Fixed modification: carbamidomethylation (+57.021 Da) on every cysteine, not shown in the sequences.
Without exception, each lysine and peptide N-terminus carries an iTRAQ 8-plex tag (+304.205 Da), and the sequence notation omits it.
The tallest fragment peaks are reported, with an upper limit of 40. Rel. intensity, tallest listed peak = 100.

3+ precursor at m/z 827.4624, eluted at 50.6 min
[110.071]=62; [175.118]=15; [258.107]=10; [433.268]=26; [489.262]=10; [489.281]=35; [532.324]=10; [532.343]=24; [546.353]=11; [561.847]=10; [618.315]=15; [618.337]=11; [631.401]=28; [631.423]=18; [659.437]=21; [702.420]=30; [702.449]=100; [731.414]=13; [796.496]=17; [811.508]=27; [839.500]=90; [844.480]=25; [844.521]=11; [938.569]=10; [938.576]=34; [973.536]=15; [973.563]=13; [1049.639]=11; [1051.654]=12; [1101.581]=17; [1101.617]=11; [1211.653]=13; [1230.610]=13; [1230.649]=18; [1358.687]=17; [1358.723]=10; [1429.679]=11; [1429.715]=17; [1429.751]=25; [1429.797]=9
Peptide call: QVVAHVLAQEQELLEGVSAR
Confidence in the match: 99%
Chemical formula: C101[13C]7H182N31[15N]O34
Calculated mass: 2479.3701 Da
Precursor mass error: -1.9 ppm
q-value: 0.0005
Protein match: Promyelocytic leukemia (PML, A0ABI7YN18)
Protein positions: 281-300
Taxon: Felis catus
Measured neutral mass: 2479.365 Da
Assignments: imm H (110.071), y1 (175.118), QE internal (258.107), b1 (433.268), y5 (489.281), b2 (532.343), b8++ (561.847), y6 (618.315), b3 (631.401), b4 (702.449), y7 (731.414), a5 (811.508), b5 (839.500), y8 (844.480), b6 (938.576), y9 (973.536), b7 (1051.654), y10 (1101.581), y11 (1230.649), y12 (1358.687), y13 (1429.715)

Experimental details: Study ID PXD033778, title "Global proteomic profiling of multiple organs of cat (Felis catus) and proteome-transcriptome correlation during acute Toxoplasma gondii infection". The sample originates from Felis catus. Conditions of this sample: time: 7 days post-infection. Cleavage enzyme: trypsin. The mass spectrometer used for acquisition was TripleTOF 5600.